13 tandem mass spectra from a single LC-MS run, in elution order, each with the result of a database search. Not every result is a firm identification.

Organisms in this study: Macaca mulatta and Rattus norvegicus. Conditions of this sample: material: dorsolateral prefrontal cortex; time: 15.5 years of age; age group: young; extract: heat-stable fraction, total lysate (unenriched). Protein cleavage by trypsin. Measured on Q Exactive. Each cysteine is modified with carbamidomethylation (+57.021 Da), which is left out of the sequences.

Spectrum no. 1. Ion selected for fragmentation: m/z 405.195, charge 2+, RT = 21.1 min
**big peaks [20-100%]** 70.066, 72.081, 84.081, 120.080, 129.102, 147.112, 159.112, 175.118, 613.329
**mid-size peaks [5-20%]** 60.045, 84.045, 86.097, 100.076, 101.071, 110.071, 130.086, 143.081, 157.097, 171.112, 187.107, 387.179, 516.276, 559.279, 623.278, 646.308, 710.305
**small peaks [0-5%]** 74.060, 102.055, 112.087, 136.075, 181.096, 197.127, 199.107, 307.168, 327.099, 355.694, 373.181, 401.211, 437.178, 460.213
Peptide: VSSVM[Oxidation]DR
Certainty: very likely
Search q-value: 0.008
Peak annotations:
y1: 175.118
y3: 437.178
y5: 623.278
y6: 710.305
b2: 187.107
y3-CH4SO: 373.181
y5-CH4SO: 559.279
y6-CH4SO: 646.308
a2: 159.112
S immonium: 60.045
V immonium: 72.081
R-NH3 immonium: 112.087

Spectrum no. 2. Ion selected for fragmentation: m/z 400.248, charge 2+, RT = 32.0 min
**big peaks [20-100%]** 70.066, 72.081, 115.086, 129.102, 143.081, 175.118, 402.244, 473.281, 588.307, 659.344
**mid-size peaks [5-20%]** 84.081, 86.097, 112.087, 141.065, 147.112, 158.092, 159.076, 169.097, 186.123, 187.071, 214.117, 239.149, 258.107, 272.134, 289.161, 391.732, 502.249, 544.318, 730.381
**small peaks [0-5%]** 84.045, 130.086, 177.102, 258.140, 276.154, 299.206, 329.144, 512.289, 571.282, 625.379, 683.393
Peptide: RVANIAR
Certainty: long shot
Lower-ranked matches: RVQGALR (long shot); GLRANIR (long shot)
Peak annotations, taking the likeliest candidate:
y1: 175.118
y4: 473.281
y5: 544.318
b6: 625.379
y1-NH3: 158.092
b2-NH3: 239.149
prec-NH3^2: 391.732
V immonium: 72.081
L/I immonium: 86.097
R-NH3 immonium: 112.087
Probably co-isolated: AAADALNR (2+, m/z 401.21): b2 143.081, b3 214.117, y2 289.161, b4 329.144, y3 402.244, y5 588.307, y6 659.344, y7 730.381

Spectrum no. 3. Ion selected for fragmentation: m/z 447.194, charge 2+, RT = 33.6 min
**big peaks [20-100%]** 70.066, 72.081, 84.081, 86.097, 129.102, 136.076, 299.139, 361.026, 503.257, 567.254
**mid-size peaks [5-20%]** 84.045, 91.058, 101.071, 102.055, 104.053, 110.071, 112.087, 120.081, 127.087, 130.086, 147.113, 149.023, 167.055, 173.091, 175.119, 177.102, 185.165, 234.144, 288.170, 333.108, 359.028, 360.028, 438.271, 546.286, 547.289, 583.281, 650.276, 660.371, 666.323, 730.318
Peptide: YYGM[Oxidation]STR
Certainty: very likely
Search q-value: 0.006
Peak annotations:
y1: 175.119
y5: 567.254
y6: 730.318
y5-CH4SO: 503.257
y6-CH4SO: 666.323
a2: 299.139
M immonium: 104.053
R-NH3 immonium: 112.087
Y immonium: 136.076

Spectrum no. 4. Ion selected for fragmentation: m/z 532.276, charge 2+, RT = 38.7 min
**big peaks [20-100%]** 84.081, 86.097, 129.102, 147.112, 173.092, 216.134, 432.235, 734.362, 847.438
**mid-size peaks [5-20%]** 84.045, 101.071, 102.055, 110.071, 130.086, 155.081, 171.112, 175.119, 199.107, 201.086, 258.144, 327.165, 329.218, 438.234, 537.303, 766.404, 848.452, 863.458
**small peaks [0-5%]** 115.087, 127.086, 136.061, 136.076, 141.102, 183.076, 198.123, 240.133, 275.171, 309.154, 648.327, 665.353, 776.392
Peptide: EAPTQVYQK
Certainty: near certain
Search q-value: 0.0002
Peak annotations:
y1: 147.112
y2: 275.171
y3: 438.234
y4: 537.303
y5: 665.353
y6: 766.404
y7: 863.458
y7^2: 432.235
b2: 201.086
y1-H2O: 129.102
y1-NH3: 130.086
y2-NH3: 258.144
y5-NH3: 648.327
b2-H2O: 183.076
a1: 102.055
a2: 173.092
internal-PTQ-H2O: 309.154
internal-PTQ: 327.165
E-H2O immonium: 84.045
K-NH3 immonium: 84.081
Q immonium: 101.071
Y immonium: 136.076

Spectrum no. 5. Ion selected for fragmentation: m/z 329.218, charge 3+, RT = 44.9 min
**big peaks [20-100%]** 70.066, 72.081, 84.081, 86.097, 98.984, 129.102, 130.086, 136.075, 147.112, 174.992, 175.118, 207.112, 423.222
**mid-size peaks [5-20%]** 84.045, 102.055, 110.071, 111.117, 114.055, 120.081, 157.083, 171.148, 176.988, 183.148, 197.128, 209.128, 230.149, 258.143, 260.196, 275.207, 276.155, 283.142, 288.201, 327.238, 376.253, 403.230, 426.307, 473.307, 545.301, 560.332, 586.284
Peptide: KVVVSPTKK
Certainty: near certain
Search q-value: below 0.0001
Peak annotations:
y1: 147.112
y2: 275.207
y3: 376.253
y4: 473.307
y5: 560.332
b3: 327.238
b4: 426.307
y1-H2O: 129.102
y1-NH3: 130.086
P immonium: 70.066
V immonium: 72.081
K-NH3 immonium: 84.081

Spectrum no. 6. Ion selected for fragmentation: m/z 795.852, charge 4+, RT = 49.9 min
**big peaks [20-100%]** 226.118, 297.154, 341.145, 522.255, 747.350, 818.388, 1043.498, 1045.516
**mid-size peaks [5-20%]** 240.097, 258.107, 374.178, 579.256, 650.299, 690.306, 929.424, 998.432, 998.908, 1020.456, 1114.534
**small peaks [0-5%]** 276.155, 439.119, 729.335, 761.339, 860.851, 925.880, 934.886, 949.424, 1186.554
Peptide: AGET[Phospho]PSEEKKGEGDAATEQAAPQAPASSEEK
Certainty: likely
Lower-ranked matches: AGETPS[Phospho]EEKKGEGDAATEQAAPQAPASSEEK (long shot); AGETPSEEKKGEGDAAT[Phospho]EQAAPQAPASSEEK (long shot)
Peak annotations, taking the likeliest candidate:
y2: 276.155
y5: 579.256
y6: 650.299
y7: 747.350
y7^2: 374.178
y8: 818.388
y10: 1043.498
y10^2: 522.255
y11: 1114.534
y19^2: 929.424
b3: 258.107
b4: 439.119
y7-H2O: 729.335
b3-H2O: 240.097
b4-H3PO4: 341.145
b17-H2O^2: 860.851
b19-H3PO4^2: 949.424
b21-H3PO4^2: 1020.456
internal-PQ: 226.118
internal-APQ: 297.154

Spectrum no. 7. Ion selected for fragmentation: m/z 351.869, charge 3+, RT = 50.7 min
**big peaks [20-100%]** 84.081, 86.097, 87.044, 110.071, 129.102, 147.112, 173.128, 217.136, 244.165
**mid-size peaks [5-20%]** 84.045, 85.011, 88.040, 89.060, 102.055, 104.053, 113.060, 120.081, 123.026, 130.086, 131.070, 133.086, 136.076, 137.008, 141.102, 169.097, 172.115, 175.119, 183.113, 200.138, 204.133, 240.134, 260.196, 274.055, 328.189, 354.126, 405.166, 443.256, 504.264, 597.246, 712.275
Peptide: APAAEKLEPK
Certainty: very likely
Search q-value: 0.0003
Peak annotations:
y1: 147.112
y2: 244.165
y8^2: 443.256
y9^3: 328.189
b2: 169.097
b3: 240.134
y1-H2O: 129.102
y1-NH3: 130.086
a2: 141.102
E-H2O immonium: 84.045
K-NH3 immonium: 84.081
L/I immonium: 86.097
E immonium: 102.055

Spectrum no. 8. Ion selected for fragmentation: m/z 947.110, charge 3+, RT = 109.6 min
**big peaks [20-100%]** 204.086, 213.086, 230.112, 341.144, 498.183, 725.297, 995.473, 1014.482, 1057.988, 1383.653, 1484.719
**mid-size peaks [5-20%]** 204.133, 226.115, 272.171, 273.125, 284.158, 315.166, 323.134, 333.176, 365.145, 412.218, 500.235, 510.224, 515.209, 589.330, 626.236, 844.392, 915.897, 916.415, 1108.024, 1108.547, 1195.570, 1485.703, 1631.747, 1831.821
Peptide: [Gln->pyro-Glu]-QSSPDQVSPVSEMTSTSLYQDKQEGK
Certainty: very likely
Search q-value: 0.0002
Peak annotations:
y2: 204.133
y3: 333.176
y5: 589.330
y8: 995.473
y9: 1108.547
y10: 1195.570
y12: 1383.653
y13: 1484.719
y16: 1831.821
y16^2: 916.415
y18^2: 1014.482
y19^2: 1057.988
b5: 498.183
b6: 626.236
b7: 725.297
y3-H2O: 315.166
b4-H2O: 365.145
internal-PD: 213.086
internal-VSP: 284.158
internal-PDQ: 341.144
internal-QVSP: 412.218

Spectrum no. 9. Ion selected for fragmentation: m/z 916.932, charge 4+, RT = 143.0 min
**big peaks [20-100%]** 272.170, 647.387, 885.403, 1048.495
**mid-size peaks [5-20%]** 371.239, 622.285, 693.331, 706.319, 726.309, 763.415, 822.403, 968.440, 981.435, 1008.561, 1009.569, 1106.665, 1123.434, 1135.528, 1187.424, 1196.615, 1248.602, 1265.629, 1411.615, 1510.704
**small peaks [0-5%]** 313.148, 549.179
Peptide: GISEDSHLESLQDVGQSAAPTFM[Oxidation]ISPETVTGMGEK
Certainty: very likely
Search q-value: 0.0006
Peak annotations:
y6: 622.285
y8: 822.403
y10: 1048.495
y11: 1135.528
y12: 1248.602
b7: 726.309
b9: 968.440
b13: 1411.615
b13^2: 706.319
b14: 1510.704
internal-PTFM[Oxidation]IS: 693.331

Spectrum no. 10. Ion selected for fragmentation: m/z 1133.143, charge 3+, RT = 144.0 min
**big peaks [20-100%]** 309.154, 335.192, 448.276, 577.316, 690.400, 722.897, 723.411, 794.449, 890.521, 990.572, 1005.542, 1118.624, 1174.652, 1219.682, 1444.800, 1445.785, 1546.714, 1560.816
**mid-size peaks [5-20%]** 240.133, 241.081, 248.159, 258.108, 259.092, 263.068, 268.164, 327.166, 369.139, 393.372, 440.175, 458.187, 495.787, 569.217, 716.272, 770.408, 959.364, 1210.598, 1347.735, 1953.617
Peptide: EAEGAEEGGEEDDDEEM[Oxidation]DPQTIDSLIELSTK
Certainty: very likely
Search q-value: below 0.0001
Peak annotations:
y2: 248.159
y3: 335.192
y4: 448.276
y5: 577.316
y6: 690.400
y8: 890.521
y9: 1005.542
y10: 1118.624
y11: 1219.682
y12: 1347.735
y13: 1444.800
y13^2: 722.897
b5: 458.187
b7: 716.272
b10: 959.364
b18: 1953.617
b4-H2O: 369.139
b5-H2O: 440.175
b6-H2O: 569.217
internal-EE-H2O: 241.081
internal-AEG: 258.108
internal-EE: 259.092
internal-M[Oxidation]D: 263.068
internal-PQT-H2O: 309.154
internal-PQT: 327.166

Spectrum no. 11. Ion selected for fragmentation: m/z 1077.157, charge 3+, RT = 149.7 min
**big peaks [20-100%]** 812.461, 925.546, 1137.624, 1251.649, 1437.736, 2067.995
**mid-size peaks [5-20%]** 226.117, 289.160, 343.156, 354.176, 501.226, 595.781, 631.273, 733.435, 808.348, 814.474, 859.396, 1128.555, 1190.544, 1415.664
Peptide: STSGPGMPM[Oxidation]NWPQFEEWNPDLPHTTTKK
Certainty: long shot
Lower-ranked matches: STSGPGM[Oxidation]PMNWPQFEEWNPDLPHTTTKK (long shot)
Peak annotations, taking the likeliest candidate:
y7: 812.461
y8: 925.546
y10: 1137.624
y11: 1251.649
y12: 1437.736
y17: 2067.995
internal-PQ: 226.117
internal-PQFEE: 631.273

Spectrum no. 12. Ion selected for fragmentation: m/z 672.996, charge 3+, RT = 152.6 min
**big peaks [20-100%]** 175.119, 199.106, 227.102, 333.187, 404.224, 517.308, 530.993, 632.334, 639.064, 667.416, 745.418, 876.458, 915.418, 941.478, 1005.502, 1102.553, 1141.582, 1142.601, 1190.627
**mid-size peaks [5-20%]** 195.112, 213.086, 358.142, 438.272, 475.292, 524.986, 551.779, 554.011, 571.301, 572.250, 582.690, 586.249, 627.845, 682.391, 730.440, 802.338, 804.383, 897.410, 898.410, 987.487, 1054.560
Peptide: NGTVM[Oxidation]APDLPEMLDLAGTR
Certainty: near certain
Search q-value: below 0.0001
Peak annotations:
y1: 175.119
y3: 333.187
y4: 404.224
y5: 517.308
y6: 632.334
y7: 745.418
y8: 876.458
y9: 1005.502
y10: 1102.553
y10^2: 551.779
b8: 802.338
b9: 915.418
y9-H2O: 987.487
b6-H2O: 572.250
b9-H2O: 897.410
internal-PE-CO: 199.106
internal-PD: 213.086
internal-PE: 227.102
internal-PEM: 358.142
internal-PEMLD: 586.249
b9-H2O iso1: 898.410

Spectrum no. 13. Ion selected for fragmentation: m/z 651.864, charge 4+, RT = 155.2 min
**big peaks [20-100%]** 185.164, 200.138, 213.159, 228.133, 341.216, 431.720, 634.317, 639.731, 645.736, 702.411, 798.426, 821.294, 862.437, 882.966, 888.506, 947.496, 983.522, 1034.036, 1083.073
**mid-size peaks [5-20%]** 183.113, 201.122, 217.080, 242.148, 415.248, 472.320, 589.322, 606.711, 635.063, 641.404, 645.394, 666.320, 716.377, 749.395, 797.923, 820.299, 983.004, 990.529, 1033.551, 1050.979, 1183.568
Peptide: IVQVVTAEAVAVLKGEQEKEAQHK
Certainty: very likely
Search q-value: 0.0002
Peak annotations:
y10: 1183.568
y14^2: 797.923
y16^2: 882.966
y17^2: 947.496
y18^2: 983.004
y19^2: 1033.551
y20^2: 1083.073
b2: 213.159
b3: 341.216
a2: 185.164
internal-AVA: 242.148
y14^2 iso1: 798.426